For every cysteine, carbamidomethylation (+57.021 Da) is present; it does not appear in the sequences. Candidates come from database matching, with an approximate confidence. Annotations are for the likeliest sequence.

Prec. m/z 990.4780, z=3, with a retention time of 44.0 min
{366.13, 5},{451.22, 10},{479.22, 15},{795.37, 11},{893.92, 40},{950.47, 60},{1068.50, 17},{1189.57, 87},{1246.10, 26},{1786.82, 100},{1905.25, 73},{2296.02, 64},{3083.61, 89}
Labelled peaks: 1068.50 (y8) | 1786.82 (y14) | 893.92 (y14^2+) | 950.47 (y15^2+ +L) | 1189.57 (y19^2+) | 1246.10 (y20^2+ +I) | 479.22 (b4) | 451.22 (a4) | 366.13 (int(SDY))
Sequence: SLDYISDYILPTPFEFKEYEESQR [0.60]
Measured neutral mass: 2968.412 Da

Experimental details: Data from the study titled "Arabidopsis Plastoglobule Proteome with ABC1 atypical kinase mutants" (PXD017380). The sample derives from Arabidopsis thaliana. Conditions of this sample: strain: Col-0; time: 2.5 weeks growth; medium: soil, 16 hour photoperiod. Proteolysis: trypsin. Instrument | Q Exactive.